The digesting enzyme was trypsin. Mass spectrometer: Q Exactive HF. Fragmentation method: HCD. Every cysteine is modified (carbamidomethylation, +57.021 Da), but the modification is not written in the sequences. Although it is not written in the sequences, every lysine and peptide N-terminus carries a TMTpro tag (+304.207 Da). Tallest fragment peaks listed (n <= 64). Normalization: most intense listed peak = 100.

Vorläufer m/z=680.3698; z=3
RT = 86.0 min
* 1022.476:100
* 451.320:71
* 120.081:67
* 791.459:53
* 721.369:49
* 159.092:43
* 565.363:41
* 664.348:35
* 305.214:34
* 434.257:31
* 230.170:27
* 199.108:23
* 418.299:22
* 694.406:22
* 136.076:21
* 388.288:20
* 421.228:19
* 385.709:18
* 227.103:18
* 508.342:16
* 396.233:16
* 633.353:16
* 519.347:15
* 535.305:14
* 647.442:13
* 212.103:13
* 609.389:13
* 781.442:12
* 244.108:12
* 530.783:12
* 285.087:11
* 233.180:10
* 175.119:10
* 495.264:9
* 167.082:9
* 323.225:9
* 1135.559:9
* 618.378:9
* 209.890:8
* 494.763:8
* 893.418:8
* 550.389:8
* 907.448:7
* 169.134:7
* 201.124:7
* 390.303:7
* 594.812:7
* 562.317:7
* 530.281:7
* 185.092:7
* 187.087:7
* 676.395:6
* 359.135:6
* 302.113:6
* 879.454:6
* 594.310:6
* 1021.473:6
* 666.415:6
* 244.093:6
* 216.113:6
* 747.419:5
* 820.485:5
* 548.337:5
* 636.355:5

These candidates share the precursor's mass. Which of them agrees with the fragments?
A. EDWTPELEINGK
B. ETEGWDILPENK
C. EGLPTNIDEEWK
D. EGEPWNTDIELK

B, peptide ETEGWDILPENK. Totals of matched b and y ions: 3 for A, 12 for B, 2 for C and 2 for D.

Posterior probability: 0.99
Marked peaks: imm W at 159.092, int. PE-CO at 199.108, int. GW-CO at 216.113, int. PE at 227.103, int. EN at 244.093, int. GW at 244.108, int. WD at 302.113, whole tag at 305.214, int. GWD at 359.135, y(4)^2 at 396.233, b(1) at 434.257, y(1) at 451.320, b(2) at 535.305, y(2)-NH3 at 548.337, y(2) at 565.363, a(3) at 636.355, b(3) at 664.348, y(3)-H2O at 676.395, y(3) at 694.406, b(4) at 721.369, y(4) at 791.459, a(5) at 879.454, b(5) at 907.448, b(6) at 1022.476, b(7) at 1135.559